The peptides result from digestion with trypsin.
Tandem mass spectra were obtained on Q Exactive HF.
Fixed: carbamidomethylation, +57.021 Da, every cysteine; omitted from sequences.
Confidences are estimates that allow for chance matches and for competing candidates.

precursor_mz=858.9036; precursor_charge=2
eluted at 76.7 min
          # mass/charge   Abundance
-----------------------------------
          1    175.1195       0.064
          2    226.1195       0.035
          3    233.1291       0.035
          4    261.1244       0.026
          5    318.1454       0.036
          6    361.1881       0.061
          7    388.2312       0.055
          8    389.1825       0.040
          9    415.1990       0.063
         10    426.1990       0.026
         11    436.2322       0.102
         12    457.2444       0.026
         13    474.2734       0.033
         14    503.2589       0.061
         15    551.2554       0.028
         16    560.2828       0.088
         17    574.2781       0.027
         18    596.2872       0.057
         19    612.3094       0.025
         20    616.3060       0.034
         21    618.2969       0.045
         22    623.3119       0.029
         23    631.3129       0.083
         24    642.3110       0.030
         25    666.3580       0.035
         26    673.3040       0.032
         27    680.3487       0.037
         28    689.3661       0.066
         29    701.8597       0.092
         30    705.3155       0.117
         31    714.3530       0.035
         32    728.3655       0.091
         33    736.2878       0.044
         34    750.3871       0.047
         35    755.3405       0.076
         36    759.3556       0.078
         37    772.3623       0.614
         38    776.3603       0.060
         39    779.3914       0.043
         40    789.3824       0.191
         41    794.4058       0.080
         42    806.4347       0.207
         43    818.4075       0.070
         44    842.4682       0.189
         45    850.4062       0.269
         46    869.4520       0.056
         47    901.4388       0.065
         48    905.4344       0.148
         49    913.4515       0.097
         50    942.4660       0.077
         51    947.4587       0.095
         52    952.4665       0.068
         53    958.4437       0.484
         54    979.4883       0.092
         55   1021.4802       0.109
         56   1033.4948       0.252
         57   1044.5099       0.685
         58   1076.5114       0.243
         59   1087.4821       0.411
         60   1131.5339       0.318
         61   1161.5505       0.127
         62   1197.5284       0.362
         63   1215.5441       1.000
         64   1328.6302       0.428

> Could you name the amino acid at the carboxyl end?
That is arginine (R).

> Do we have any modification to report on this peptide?
Nope.

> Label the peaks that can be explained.
y1 at 175.12 | y6 at 772.36 | y7 at 958.44 | y8 at 1087.48 | y9 at 1215.54 | y10 at 1328.63 | b3 at 226.12 | b4 at 389.18 | y3-18 at 415.20 | y6-17 at 755.34 | y9-18 at 1197.53 | b6-18 at 612.31 | a4 at 361.19 | PY-28 internal at 233.13 | PY internal at 261.12 | GPY internal at 318.15 | PYIQE internal at 631.31

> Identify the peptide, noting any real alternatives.
* AGPYIQEWPQNEER | 99%
Probable second peptide in the scan: QISNLQQSISDAEQR, charge 2, m/z 858.93; its peaks: y4 at 503.26 | y6 at 705.32 | y7 at 818.41 | y8 at 905.43 | y9 at 1033.49 | y10 at 1161.55